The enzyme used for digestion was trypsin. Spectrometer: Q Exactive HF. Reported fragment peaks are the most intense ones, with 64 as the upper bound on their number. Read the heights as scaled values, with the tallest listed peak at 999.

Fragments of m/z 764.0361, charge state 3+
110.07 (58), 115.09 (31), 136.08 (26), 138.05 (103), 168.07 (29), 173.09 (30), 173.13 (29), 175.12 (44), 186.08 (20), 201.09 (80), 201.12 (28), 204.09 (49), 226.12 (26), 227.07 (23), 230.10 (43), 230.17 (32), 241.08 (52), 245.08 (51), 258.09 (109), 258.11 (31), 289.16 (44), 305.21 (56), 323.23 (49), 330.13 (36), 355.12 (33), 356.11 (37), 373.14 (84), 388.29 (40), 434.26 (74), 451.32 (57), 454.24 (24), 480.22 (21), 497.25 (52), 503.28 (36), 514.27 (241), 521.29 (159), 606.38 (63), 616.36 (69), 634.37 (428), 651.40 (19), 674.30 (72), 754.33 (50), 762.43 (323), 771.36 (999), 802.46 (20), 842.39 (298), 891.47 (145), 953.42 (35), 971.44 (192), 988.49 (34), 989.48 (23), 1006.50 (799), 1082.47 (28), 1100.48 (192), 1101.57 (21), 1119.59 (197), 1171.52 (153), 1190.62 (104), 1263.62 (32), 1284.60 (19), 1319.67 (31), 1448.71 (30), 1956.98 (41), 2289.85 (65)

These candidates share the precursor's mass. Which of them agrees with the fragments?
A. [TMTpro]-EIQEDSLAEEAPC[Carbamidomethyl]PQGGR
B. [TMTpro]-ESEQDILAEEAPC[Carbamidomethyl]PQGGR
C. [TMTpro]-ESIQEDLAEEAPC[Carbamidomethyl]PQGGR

Option C.

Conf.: very strong, 99%
Fragment ions: internal AE-CO (173.09); internal SI-CO (173.13); y1+ (175.12); internal AE (201.09); internal SI (201.12); internal PQ (226.12); internal ED-H2O (227.07); internal PC[Carbamidomethyl]-CO (230.10); internal ED (245.08); internal PC[Carbamidomethyl] (258.09); internal QE (258.11); y3+ (289.16); cleaved tag (305.21); internal AEE (330.13); internal QED-H2O (355.12); internal QED (373.14); b1+ (434.26); y5-NH3+ (497.25); b2-H2O+ (503.28); y5+ (514.27); b2+ (521.29); a3+ (606.38); b3-H2O+ (616.36); b3+ (634.37); y6+ (674.30); y7-NH3+ (754.33); b4+ (762.43); y7+ (771.36); y8+ (842.39); b5+ (891.47); y9-H2O+ (953.42); y9+ (971.44); b6-H2O+ (988.49); b6-NH3+ (989.48); b6+ (1006.50); y10-H2O+ (1082.47); y10+ (1100.48); b7-H2O+ (1101.57); b7+ (1119.59); y11+ (1171.52); b8+ (1190.62); y12+ (1284.60); b9+ (1319.67); b10+ (1448.71)